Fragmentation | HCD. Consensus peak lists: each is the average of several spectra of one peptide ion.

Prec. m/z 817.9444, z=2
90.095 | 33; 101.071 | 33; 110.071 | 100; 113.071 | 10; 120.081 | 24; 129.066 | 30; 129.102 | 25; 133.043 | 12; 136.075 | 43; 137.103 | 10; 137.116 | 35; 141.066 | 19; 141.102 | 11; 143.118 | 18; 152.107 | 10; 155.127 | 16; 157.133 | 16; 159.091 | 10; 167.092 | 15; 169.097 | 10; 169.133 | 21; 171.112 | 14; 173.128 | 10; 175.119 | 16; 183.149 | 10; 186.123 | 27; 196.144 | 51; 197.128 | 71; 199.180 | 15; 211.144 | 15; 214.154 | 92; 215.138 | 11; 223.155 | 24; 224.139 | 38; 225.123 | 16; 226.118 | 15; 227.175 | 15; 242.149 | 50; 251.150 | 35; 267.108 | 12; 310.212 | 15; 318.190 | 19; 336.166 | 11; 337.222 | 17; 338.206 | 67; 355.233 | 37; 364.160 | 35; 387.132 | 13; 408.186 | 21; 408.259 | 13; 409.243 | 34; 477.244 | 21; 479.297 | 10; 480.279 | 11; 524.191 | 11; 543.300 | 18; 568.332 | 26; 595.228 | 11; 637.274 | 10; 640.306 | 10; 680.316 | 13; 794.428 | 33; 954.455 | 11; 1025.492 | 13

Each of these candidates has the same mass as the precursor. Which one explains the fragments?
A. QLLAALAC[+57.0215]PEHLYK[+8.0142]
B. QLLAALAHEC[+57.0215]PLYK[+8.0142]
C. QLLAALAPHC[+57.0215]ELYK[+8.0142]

Candidate A.

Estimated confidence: 99%
Fragment assignments:
- 155.13: y1
- 318.19: y2
- 568.33: y4
- 794.43: y6
- 954.46: y7
- 1025.49: y8
- 242.15: b2
- 355.23: b3
- 137.12: y1-H2O
- 224.14: b2-H2O
- 225.12: b2-NH3
- 337.22: b3-H2O
- 338.21: b3-NH3
- 408.26: b4-H2O
- 409.24: b4-NH3
- 479.30: b5-H2O
- 480.28: b5-NH3
- 101.07: a1
- 214.15: a2
- 199.18: internal-LL-CO
- 223.16: internal-HL-CO
- 227.18: internal-LL
- 251.15: internal-HL
- 267.11: internal-EH
- 364.16: internal-PEH
- 387.13: internal-C[+57.0215]PE
- 477.24: internal-PEHL
- 524.19: internal-C[+57.0215]PEH
- 640.31: internal-PEHLY
- 110.07: imm(H)
- 133.04: imm(C(cam))
- 136.08: imm(Y)